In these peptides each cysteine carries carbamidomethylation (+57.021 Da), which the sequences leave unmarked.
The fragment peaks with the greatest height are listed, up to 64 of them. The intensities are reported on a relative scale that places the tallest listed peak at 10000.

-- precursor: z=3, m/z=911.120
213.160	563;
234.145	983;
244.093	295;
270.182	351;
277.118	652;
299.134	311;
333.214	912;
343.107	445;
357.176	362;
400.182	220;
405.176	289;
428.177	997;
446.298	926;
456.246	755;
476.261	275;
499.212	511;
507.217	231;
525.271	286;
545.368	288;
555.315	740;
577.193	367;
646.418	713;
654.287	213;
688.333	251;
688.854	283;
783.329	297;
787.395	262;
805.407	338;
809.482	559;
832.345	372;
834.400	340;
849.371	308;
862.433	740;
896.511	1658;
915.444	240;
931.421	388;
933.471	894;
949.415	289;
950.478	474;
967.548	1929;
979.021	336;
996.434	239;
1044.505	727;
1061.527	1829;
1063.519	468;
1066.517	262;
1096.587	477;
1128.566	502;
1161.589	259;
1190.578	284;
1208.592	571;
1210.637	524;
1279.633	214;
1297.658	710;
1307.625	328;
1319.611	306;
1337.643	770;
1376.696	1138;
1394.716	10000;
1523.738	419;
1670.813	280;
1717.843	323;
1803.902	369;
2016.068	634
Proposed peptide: VLGADVSYGAQFEPSNEASYTVIVSK [0.99]
Mods: none
Chemical formula: C122H187N29O42
Calculated monoisotopic mass: 2730.3388 Da
Backbone bonds with an ion: 21 of 25
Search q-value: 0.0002
Precursor neutral mass: 2730.338 Da
Peak identities:
234.15 y2
333.21 y3
446.30 y4
545.37 y5
646.42 y6
809.48 y7
896.51 y8
967.55 y9
1096.59 y10
1210.64 y11
1297.66 y12
1394.72 y13
1670.81 y15
213.16 b2
270.18 b3
456.25 b5
555.32 b6
805.41 b8
862.43 b9
933.47 b10
1061.53 b11
1208.59 b12
1337.64 b13
1376.70 y13-H2O
688.85 y13-H2O++
1307.63 y25-H2O++
787.40 b8-H2O
1044.51 b11-NH3
1190.58 b12-H2O
244.09 NE internal
277.12 FE internal
299.13 PSN internal
357.18 LGAD internal
405.18 QFE internal
428.18 EPSN internal
499.21 PSNEA internal

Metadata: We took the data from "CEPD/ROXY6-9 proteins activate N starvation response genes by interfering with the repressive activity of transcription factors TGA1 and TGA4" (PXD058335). organism=Arabidopsis thaliana. Sample details: strain: Col-0; material: root; treatment: biotin 150 µM, 1 h; extract: streptavidin pull-down of biotinylated proteins. The digesting enzyme was trypsin. Measured on Q Exactive HF. Multiply charged fragments may be listed at their singly charged m/z, since the data were charge-deconvoluted.